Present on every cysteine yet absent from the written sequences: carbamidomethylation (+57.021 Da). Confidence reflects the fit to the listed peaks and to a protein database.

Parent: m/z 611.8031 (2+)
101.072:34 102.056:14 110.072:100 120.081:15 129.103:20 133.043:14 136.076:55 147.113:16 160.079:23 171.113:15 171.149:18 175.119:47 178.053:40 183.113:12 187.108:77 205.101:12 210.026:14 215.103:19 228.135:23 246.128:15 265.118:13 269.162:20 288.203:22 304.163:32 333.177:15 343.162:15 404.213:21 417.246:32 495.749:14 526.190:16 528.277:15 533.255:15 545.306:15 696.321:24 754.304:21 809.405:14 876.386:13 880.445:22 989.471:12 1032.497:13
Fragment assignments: immonium Q (101.072); immonium E (102.056); y1-H2O (129.103); immonium Y (136.076); y1 (147.113); a2 (187.108); b2 (215.103); y3 (333.177); b3 (343.162); y4 (404.213); y9-H2O^2 (495.749); y5 (533.255); y6 (696.321); y7 (809.405); y8 (880.445)
Best match: DVQALYEAGEK
P(correct): 0.99
Alternatives: none found
PTMs: none | Explained intensity: 40% | Cleavages seen: 8 of 10 | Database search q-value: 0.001 | Observed mass: 1221.592 Da | Order not shown by the fragments: D1-V2, G9-E10

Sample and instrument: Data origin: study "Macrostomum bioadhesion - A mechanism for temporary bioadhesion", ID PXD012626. Sample source (organism): Macrostomum lignano. Sample details: strain: DV1; material: tail tissue; extract: deglycosylated. For digestion, trypsin was used. MS/MS on Q Exactive, fragmentation by HCD.